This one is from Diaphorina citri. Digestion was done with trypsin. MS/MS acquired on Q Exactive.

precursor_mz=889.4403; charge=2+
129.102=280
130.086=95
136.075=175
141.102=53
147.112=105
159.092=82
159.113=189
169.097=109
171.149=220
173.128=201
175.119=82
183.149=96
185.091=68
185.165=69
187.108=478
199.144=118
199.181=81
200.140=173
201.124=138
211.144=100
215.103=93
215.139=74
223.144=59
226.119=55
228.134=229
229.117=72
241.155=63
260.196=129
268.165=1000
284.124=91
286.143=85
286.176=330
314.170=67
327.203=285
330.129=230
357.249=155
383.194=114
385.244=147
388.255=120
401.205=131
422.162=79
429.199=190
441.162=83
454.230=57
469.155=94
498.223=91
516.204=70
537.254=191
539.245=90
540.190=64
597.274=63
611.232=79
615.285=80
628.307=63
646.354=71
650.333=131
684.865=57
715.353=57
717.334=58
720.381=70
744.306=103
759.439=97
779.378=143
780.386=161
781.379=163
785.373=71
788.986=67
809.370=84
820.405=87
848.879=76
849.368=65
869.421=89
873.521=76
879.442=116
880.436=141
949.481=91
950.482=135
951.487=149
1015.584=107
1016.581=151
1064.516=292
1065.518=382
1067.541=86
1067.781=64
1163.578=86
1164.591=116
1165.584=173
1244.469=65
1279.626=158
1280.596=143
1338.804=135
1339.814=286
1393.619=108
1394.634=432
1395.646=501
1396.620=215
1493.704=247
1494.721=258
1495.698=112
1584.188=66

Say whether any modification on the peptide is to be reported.
Yes, the following: methylthio (MMTS) blocking on C13.

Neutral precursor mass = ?
1776.866 Da, where the mass equals 2 times (m/z − 1.00728).

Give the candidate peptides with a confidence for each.
VSVVDDVDAVEIC[+45.9877]GALK (confidence 99%)

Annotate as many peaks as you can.
129.102 y1-H2O, 130.086 y1-NH3, 147.112 y1, 159.113 a2, 169.097 b2-H2O, 187.108 b2, 260.196 y2, 268.165 b3-H2O, 286.176 b3, 314.170 int. VVD, 330.129 int. VDD, 357.249 a4, 385.244 b4, 388.255 y4, 401.205 int. SVVD, 429.199 int. VVDD, 537.254 y5, 650.333 y6, 779.378 y7, 880.436 parent-H2O++, 949.481 y9, 1064.516 y10, 1065.518 y10 M+1, 1163.578 y11, 1164.591 y11 M+1, 1393.619 y13

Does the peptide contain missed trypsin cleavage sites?
The peptide contains none.

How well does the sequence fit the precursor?
We calculate m/z 889.4392, so the error is +1.3 ppm.

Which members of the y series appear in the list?
y1, y2, y4, y5, y6, y7, y9, y10, y11 and y13.